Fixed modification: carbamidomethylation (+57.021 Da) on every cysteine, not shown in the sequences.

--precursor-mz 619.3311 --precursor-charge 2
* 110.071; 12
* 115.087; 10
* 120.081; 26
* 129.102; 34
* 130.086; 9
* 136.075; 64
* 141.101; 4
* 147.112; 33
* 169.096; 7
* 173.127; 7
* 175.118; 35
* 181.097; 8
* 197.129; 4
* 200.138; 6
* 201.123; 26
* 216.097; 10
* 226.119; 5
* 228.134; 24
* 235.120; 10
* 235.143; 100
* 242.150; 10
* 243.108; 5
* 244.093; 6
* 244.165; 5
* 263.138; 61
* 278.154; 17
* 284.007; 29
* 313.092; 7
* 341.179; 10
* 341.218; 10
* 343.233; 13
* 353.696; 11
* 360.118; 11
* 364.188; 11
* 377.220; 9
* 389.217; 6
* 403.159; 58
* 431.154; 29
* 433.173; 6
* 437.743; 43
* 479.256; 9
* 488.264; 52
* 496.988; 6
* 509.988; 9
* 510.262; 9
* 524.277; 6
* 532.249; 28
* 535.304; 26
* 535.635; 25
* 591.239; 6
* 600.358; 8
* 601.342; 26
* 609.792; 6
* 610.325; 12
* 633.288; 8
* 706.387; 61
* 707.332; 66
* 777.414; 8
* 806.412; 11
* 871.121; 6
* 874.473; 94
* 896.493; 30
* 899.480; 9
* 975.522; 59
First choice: YVTPAPHEPVK, probability 99%
Share of listed intensity explained: 56%
Organism: Homo sapiens
Observed mass: 1236.648 Da
Order taken from the database: Y1-V2, P6-E8, P9-V10
Fragment ions:
235.143,a2
874.473,y8
136.075,immonium Y
706.387,y6
263.138,b2
975.522,y9
488.264,y9^2
437.743,y8^2
129.102,y1-18
147.112,y1
532.249,PAPHE internal
201.123,VT internal
343.233,y3
610.325,precursor-18^2
110.071,immonium H
353.696,y6^2
364.188,b3
235.120,PH internal
130.086,y1-17
479.256,y9-18^2
169.096,PA internal
173.127,VT-28 internal
389.217,y7^2
141.101,PA-28 internal
197.129,PV internal

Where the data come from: The sample was obtained from Homo sapiens. Fragmentation technique: HCD.